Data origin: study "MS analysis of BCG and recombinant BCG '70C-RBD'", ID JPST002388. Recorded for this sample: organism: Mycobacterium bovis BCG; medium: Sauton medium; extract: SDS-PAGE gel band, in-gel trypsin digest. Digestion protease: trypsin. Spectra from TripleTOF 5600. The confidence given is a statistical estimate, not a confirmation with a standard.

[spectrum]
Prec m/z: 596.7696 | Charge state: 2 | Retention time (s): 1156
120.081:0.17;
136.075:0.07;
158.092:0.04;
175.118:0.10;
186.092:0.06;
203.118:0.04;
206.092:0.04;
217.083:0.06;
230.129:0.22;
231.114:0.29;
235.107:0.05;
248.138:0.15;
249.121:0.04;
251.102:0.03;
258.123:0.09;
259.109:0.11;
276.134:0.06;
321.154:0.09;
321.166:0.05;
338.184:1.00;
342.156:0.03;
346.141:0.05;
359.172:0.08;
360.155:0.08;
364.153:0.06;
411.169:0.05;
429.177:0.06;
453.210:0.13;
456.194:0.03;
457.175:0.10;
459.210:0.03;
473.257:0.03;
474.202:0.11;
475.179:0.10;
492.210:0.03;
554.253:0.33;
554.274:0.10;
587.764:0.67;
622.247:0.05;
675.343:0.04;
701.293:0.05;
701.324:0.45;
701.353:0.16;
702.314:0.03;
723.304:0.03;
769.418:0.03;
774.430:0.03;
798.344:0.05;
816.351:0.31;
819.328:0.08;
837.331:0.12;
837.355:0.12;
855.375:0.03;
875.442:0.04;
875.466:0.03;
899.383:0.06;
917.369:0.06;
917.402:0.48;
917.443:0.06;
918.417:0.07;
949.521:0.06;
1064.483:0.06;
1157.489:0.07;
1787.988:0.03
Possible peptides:
#1 QFTDFTDYR (secure, 99%)
Mods: none
Elemental formula: C54H73N13O18
Monoisotopic mass: 1191.5197 Da
Share of listed intensity explained: 71%
Precursor neutral mass: 1191.525 Da
Order taken from the database: none
Marked peaks:
  120.081 Imm-F
  136.075 Imm-Y
  158.092 y1-17
  175.118 y1
  217.083 int. TD
  248.138 a2
  258.123 b2-18
  259.109 b2-17
  276.134 b2
  321.154 y2-17
  338.184 y2
  342.156 y5-18(2+)
  346.141 int. FTD-18
  359.172 b3-18
  360.155 b3-17
  364.153 int. FTD
  453.210 y3
  459.210 y7(2+)
  474.202 b4-18
  475.179 b4-17
  492.210 b4
  554.253 y4
  587.764 p-18(2+)
  622.247 b5-17
  701.324 y5
  723.304 b6-17
  798.344 y6-18
  816.351 y6
  837.331 b7-18
  899.383 y7-18
  917.402 y7
  1064.483 y8